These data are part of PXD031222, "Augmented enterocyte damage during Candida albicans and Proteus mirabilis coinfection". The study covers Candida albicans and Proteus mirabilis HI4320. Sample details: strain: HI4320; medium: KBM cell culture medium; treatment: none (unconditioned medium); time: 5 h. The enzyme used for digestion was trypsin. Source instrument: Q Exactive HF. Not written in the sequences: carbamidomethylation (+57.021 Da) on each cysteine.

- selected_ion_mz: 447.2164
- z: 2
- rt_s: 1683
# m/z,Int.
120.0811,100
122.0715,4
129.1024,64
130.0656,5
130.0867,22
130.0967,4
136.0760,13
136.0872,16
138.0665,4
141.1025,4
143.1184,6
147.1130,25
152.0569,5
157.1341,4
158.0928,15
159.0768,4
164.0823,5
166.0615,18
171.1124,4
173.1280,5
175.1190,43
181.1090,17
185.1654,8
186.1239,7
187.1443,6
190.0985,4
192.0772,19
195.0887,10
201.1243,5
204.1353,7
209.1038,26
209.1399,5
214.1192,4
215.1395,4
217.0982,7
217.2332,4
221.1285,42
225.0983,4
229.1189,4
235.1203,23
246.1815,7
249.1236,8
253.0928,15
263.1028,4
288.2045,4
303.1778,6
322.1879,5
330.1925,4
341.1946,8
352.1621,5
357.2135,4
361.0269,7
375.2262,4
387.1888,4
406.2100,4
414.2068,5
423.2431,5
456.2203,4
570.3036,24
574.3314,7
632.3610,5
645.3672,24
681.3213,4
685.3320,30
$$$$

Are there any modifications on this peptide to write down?
Modifications to report: none.

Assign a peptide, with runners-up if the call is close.
AHDFTFR
Estimated confidence: almost certain, 99%

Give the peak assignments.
{"120.0811": "Imm-F", "158.0928": "y1-NH3", "175.1190": "y1", "181.1090": "a2", "209.1038": "b2", "322.1879": "y2", "406.2100": "y3-NH3", "570.3036": "y4", "685.3320": "y5"}

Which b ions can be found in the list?
b2.

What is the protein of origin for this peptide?
Dihydroorotate dehydrogenase (quinone) (pyrD, B4EVC3, Proteus mirabilis), residues 18 to 24.

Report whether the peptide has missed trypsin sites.
No missed sites.